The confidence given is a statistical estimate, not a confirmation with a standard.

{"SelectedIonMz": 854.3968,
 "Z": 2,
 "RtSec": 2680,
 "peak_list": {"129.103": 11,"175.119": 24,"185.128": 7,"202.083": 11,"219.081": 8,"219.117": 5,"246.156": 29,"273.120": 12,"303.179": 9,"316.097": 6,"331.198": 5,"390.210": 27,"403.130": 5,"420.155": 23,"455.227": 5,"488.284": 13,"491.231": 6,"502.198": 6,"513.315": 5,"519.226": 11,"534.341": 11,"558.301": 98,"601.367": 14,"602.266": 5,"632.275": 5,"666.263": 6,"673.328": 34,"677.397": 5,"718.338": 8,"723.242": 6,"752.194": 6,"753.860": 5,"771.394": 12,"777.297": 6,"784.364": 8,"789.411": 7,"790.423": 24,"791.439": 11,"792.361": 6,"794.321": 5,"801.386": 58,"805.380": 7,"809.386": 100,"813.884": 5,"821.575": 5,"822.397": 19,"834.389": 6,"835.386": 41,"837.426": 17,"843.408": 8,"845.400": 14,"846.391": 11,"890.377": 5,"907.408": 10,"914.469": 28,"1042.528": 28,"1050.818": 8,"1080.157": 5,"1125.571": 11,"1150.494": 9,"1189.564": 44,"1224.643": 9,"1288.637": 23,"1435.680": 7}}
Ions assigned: [(175.119, "y1 +R"), (303.179, "y2 +Q"), (390.210, "y3 +S"), (558.301, "y5 +PA"), (673.328, "y6 +D"), (801.386, "y7 +Q"), (914.469, "y8 +I"), (1042.528, "y9 +Q"), (1189.564, "y10 +M[Oxidation]"), (1288.637, "y11 +V"), (1435.680, "y12 +M[Oxidation]"), (718.338, "y12^2"), (753.860, "y13^2 +A"), (202.083, "b2 +NS"), (273.120, "b3 +A"), (420.155, "b4 +M[Oxidation]"), (519.226, "b5 +V"), (666.263, "b6 +M[Oxidation]"), (794.321, "b7 +Q"), (907.408, "b8 +I"), (1150.494, "b10 +QD"), (784.364, "y7-NH3"), (1125.571, "y10-CH4SO"), (1224.643, "y11-CH4SO"), (403.130, "b4-NH3"), (455.227, "b5-CH4SO"), (502.198, "b5-NH3"), (602.266, "b6-CH4SO"), (777.297, "b7-NH3"), (843.408, "b8-CH4SO"), (890.377, "b8-NH3"), (491.231, "a5"), (822.397, "precursor-CH4SO^2"), (845.400, "precursor-H2O^2"), (219.081, "int. AM[Oxidation]")]
Assignment: NSAM[Oxidation]VM[Oxidation]QIQDPASQR (very high, 99%)
Mods: oxidation on M4 and oxidation on M6
Measured neutral mass: 1706.779 Da

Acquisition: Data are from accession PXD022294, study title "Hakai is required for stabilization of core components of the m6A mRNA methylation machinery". The sample was taken from Drosophila melanogaster. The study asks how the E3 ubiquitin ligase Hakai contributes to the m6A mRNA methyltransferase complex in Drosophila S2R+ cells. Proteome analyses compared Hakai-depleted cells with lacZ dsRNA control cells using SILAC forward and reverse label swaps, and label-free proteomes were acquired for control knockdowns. Sample details: strain: S2R+; material: cells; silac mix: Hakai knockdown (heavy) vs lacZ control knockdown (light), forward. The enzyme used for digestion was trypsin. Note that the data were acquired on Q Exactive Plus with HCD fragmentation.